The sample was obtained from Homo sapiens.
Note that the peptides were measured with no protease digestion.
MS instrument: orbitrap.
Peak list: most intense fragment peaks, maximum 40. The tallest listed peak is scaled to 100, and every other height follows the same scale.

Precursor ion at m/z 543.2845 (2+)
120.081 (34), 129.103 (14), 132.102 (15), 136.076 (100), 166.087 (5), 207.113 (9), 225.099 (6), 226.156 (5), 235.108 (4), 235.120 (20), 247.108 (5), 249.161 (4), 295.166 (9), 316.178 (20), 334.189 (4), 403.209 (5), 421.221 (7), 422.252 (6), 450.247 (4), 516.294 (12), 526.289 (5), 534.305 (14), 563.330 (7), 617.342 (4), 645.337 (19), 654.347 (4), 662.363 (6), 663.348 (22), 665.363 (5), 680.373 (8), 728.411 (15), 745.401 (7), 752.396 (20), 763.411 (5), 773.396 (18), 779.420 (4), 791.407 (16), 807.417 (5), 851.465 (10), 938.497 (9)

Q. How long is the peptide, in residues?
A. Number of residues: 9.

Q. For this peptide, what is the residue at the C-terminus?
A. L/I, that is, leucine or isoleucine.

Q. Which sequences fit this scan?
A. HPVSLEQYL
Est. probability: 99%
Other contenders: none found

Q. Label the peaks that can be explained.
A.
- 132.102: y1
- 295.166: y2
- 235.120: b2
- 334.189: b3
- 421.221: b4
- 534.305: b5
- 663.348: b6
- 791.407: b7
- 316.178: b3-H2O
- 403.209: b4-H2O
- 516.294: b5-H2O
- 645.337: b6-H2O
- 773.396: b7-H2O
- 763.411: a7
- 526.289: int(PVSLE)
- 654.347: int(PVSLEQ)
- 136.076: immonium Y

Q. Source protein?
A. 26S proteasome non-ATPase regulatory subunit 8 (PSMD8, P48556), residues 228 to 236.

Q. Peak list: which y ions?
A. y1 and y2.

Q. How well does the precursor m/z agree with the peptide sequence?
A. Expected m/z 543.2849; deviation -0.8 ppm.